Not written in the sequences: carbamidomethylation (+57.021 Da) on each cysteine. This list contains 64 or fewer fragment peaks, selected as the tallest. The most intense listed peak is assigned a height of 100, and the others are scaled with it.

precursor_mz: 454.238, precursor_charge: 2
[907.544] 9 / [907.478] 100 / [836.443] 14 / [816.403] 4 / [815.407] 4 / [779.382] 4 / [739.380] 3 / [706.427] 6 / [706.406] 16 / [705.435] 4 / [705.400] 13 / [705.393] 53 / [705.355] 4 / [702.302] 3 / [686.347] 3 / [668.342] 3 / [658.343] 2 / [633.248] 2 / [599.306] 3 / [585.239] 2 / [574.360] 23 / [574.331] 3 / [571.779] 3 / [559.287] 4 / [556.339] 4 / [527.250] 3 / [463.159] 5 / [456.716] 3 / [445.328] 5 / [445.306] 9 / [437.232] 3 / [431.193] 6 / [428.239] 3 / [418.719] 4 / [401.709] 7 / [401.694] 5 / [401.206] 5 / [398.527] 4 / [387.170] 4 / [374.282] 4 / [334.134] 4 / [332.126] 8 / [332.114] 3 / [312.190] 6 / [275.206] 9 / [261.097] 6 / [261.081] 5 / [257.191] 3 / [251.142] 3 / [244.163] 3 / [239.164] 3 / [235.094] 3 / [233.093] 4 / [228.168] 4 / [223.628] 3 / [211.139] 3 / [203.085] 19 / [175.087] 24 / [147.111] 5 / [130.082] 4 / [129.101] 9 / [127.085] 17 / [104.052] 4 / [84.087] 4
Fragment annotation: 104.052 M immonium | 129.101 y1-H2O | 147.111 y1 | 175.087 a2 | 203.085 b2 | 275.206 y2 | 332.126 MEA internal | 374.282 y3 | 418.719 y7++ | 431.193 MEAV internal | 445.306 y4 | 463.159 b4 | 556.339 y5-H2O | 574.360 y5 | 705.393 y6 | 836.443 y7
Possible peptides: {"AMMEAVKK": "confident, 99%"}
Molecular formula: C38H70N10O11S2; Intensity explained: 39%; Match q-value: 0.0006; Organism: Helicobacter pylori; Precursor neutral mass: 906.461 Da; Residues the ladder does not order: none

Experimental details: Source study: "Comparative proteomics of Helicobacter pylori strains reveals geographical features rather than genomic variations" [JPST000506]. Peptides were produced with trypsin as the protease.